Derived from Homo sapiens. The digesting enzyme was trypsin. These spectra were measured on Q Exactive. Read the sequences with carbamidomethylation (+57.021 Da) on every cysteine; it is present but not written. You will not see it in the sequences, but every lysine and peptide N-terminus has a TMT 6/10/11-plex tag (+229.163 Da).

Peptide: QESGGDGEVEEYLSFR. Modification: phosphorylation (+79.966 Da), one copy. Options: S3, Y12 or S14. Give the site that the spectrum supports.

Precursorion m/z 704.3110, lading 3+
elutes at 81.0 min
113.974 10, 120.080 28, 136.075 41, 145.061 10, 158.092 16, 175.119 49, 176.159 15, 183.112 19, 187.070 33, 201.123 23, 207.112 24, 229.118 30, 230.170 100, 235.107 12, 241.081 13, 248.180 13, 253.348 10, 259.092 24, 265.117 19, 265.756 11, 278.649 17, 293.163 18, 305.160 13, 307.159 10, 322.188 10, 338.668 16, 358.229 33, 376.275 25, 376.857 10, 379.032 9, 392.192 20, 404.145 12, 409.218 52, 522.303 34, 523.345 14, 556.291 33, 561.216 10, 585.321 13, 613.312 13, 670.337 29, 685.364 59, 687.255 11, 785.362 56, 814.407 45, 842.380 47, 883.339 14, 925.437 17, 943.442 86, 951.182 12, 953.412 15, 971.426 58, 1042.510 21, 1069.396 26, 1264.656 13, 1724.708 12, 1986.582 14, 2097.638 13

Judged by y5 at 685.364, y6 at 814.407 and y7 at 943.442, the fit is to S3 and not to Y12. On the basis of y3 at 409.218, y5 at 685.364 and y7 at 943.442, the site that fits is S3, not S14. It sits on S3: QES[+79.9663]GGDGEVEEYLSFR.

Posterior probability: 99%
Explained peaks:
ion	m/z
imm(F)	120.08
imm(Y)	136.08
y1-NH3	158.09
y1	175.12
LS-H2O internal	183.11
GE internal	187.07
LS internal	201.12
SF-CO internal	207.11
EV internal	229.12
cleaved tag	230.17
SF internal	235.11
EE-H2O internal	241.08
EE internal	259.09
y2-NH3	305.16
y2	322.19
b1	358.23
y3-NH3	392.19
y3	409.22
y4	522.30
b3-H3PO4	556.29
b4-H3PO4	613.31
b5-H3PO4	670.34
y5	685.36
b6-H3PO4	785.36
y6	814.41
b7-H3PO4	842.38
b6	883.34
y7-H2O	925.44
y7	943.44
b8-H3PO4	971.43
y8	1042.51
b8	1069.40